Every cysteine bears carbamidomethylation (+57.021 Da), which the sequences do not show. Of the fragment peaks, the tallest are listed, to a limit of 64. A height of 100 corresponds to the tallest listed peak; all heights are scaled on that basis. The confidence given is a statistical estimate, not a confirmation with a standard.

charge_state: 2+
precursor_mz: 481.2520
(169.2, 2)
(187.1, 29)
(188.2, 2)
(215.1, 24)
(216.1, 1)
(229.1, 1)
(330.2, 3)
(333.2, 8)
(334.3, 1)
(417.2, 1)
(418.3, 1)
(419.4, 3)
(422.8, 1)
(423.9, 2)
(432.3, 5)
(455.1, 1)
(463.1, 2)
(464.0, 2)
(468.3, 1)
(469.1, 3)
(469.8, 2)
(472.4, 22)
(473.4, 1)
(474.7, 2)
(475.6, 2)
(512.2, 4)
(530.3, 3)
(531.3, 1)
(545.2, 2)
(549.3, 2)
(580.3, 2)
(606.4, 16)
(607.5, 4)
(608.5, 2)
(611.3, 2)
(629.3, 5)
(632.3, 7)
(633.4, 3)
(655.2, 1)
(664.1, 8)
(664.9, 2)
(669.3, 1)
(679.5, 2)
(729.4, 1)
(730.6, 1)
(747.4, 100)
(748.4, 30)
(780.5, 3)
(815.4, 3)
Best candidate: DVDSLVWK (confidence 0.99)
Mods: none
Calculated mass: 960.4916 Da
Error: -2.3 ppm
Intensity explained: 75%
Bonds covered: 5 of 7
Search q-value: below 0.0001
Measured neutral mass: 960.489 Da
Stretches of unproven order: D1-V2, S4-L5
Assignments: 333.2 [y2]; 432.3 [y3]; 632.3 [y5]; 747.4 [y6]; 215.1 [b2]; 330.2 [b3]; 530.3 [b5]; 629.3 [b6]; 815.4 [b7]; 512.2 [b5-H2O]; 187.1 [a2]; 472.4 [precursor-H2O^2+]; 531.3 [b5 isotope]; 633.4 [y5 isotope]; 748.4 [y6 isotope]

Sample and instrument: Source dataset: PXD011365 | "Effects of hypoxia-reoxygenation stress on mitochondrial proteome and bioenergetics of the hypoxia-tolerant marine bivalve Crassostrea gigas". The analysed material came from Magallana gigas. Sample details: material: gill mitochondria; extract: phosphoprotein-enriched mitochondrial proteins. Digestion of the proteins employed trypsin. Expect fragment mass errors of up to 0.5 m/z.